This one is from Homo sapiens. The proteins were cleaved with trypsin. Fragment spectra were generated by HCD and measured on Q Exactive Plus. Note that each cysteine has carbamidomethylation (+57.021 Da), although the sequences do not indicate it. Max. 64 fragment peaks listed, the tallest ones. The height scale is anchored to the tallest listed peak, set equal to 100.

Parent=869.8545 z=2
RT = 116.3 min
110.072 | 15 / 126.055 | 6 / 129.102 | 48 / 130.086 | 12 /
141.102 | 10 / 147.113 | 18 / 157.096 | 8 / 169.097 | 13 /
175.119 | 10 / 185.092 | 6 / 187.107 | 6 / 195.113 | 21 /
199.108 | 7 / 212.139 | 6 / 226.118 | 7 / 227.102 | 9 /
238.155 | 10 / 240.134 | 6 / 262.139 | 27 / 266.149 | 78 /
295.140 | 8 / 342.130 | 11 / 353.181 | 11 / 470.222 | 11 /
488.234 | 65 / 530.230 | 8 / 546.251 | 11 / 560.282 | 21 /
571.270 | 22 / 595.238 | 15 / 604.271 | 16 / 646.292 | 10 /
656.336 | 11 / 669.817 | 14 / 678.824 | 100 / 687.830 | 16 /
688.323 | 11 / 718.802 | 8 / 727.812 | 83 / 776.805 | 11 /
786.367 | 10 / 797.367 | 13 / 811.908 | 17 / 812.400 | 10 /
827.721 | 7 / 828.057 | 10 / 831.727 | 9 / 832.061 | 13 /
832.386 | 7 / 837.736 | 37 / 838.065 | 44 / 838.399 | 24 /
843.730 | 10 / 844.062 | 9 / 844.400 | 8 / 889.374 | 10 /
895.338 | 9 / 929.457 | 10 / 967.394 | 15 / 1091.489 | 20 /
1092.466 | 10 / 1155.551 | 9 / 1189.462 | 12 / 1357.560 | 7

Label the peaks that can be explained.
* 147.113 = y1+ +K
* 262.139 = y2+ +D
* 488.234 = y4+ +PE
* 895.338 = y7+ +PET(ph)
* 776.805 = y14++
* 187.107 = b2+ +VS
* 129.102 = y1-H2O+
* 130.086 = y1-NH3+
* 470.222 = y4-H2O+
* 571.270 = y5-H3PO4+
* 797.367 = y7-H3PO4+
* 595.238 = y11-H3PO4++
* 1357.560 = y13-H3PO4+
* 727.812 = y14-H3PO4++
* 169.097 = b2-H2O+
* 266.149 = b3-H2O+
* 226.118 = int APG
* 342.130 = int PED
* 353.181 = int SPPA

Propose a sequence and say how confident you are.
1. VSPPAPGS(ph)APET(ph)PEDK - 99%

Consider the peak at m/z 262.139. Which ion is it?
Identity of m/z 262.139: y2+ - the last 2 residues (DK), charge 1+.

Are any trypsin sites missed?
There are none.

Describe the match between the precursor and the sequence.
We calculate m/z 869.8523, so the error is +2.6 ppm.

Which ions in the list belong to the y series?
y1, y2, y4, y7 and y14.